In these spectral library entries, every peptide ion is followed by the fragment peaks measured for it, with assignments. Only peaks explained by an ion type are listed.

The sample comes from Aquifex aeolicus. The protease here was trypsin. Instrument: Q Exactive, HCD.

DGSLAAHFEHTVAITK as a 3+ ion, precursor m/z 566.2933
173.06/32% b2,232.09/22% a3,242.08/25% b3-H2O,248.16/52% y2,
260.09/66% b3,280.14/20% int AAH,432.28/16% y4,531.35/14% y5,
591.82/41% y10 2+,627.33/43% y11 2+,632.40/21% y6,654.35/12% y12-NH3 2+,
662.85/100% y12 2+,719.40/34% y13 2+,719.90/36% y13 2+ M+1,762.91/14% y14 2+,
763.41/14% y14 2+ M+1,769.46/15% y7,898.49/22% y8,1045.56/36% y9
Confidence in the match: confident, 99%

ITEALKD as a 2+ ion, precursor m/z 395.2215
183.08/4% int EA-H2O,187.14/65% a2,197.13/13% b2-H2O,201.09/17% int EA,
203.10/10% int TE-CO,213.09/4% int TE-H2O,215.14/28% b2,231.10/22% int TE,
242.19/32% int LK,245.11/7% y2-NH3,262.14/85% y2,284.12/5% int TEA-H2O,
302.13/69% int TEA,313.23/4% int ALK,314.17/9% int EAL,338.68/4% y6 2+,
375.22/26% y3,387.22/12% a4,397.21/6% b4-H2O,415.22/21% b4,
442.27/5% int EALK,446.26/31% y4,557.29/20% y5-H2O,575.31/58% y5,
658.34/10% y6-H2O,676.35/100% y6
Confidence in the match: confident, 99%

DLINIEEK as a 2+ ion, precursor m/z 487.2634
201.12/100% a2,229.12/30% b2,258.14/10% y2-H2O,276.15/11% y2,
341.22/4% int LIN,357.18/7% int NIE,387.19/16% y3-H2O,405.20/10% y3,
518.28/12% y4,615.30/8% y5-NH3,632.32/40% y5,745.41/49% y6
Confidence in the match: confident, 99%

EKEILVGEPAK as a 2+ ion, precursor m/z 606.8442
240.13/82% b2-H2O,258.14/47% b2,315.20/100% y3,369.18/36% b3-H2O,
387.19/35% b3,501.27/98% y5,597.85/30% parent-H2O 2+,600.34/43% y6,
713.42/89% y7,826.51/47% y8,955.55/97% y9
Confidence in the match: confident, 99%